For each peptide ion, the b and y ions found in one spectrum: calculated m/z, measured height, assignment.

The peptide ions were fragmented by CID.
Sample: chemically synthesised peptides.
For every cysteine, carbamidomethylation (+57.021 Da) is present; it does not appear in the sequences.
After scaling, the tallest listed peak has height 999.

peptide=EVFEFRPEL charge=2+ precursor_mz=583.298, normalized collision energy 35
* 1034.494=20 (b8)
* 937.478=569 (y7)
* 808.399=210 (b6)
* 790.409=809 (y6)
* 661.367=999 (y5)
* 652.298=70 (b5)
* 518.777=20 (y8++)
* 517.751=80 (b8++)
* 514.298=989 (y4)
* 505.229=110 (b4)
* 469.243=659 (y7++)
* 395.708=10 (y6++)
* 376.187=50 (b3)
* 358.197=659 (y3)
* 331.187=10 (y5++)
* 229.118=120 (b2)

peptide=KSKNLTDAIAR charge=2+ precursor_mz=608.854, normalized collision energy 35
* 1088.606=310 (y10)
* 1042.589=108 (b10)
* 1001.574=216 (y9)
* 971.552=81 (b9)
* 873.479=864 (y8)
* 858.468=27 (b8)
* 787.431=526 (b7)
* 759.436=419 (y7)
* 672.404=54 (b6)
* 646.352=594 (y6)
* 571.356=135 (b5)
* 545.304=999 (y5)
* 521.798=27 (b10++)
* 501.291=607 (y9++)
* 486.280=67 (b9++)
* 458.272=27 (b4)
* 437.243=13 (y8++)
* 430.277=932 (y4)
* 359.240=40 (y3)
* 344.229=149 (b3)
* 246.156=40 (y2)
* 216.134=108 (b2)
* 175.119=54 (y1)

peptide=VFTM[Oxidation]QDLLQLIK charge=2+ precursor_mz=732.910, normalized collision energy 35
* 1318.708=279 (b11)
* 1218.676=164 (y10)
* 1205.623=131 (b10)
* 1117.629=115 (y9)
* 1092.539=147 (b9)
* 970.593=229 (y8)
* 964.481=131 (b8)
* 851.397=65 (b7)
* 842.535=180 (y7)
* 727.508=33 (y6)
* 683.376=197 (y11++)
* 623.286=33 (b5)
* 614.424=131 (y5)
* 609.842=999 (y10++)
* 559.318=82 (y9++)
* 501.340=213 (y4)
* 495.227=33 (b4)
* 373.281=115 (y3)
* 348.192=33 (b3)
* 260.197=65 (y2)
* 247.144=33 (b2)

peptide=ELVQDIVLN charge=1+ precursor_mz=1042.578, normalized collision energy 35
* 910.524=999 (b8)
* 800.451=30 (y7)
* 797.440=849 (b7)
* 701.383=70 (y6)
* 698.372=380 (b6)
* 585.288=70 (b5)
* 573.324=10 (y5)
* 470.261=20 (b4)
* 458.297=10 (y4)
* 342.202=20 (b3)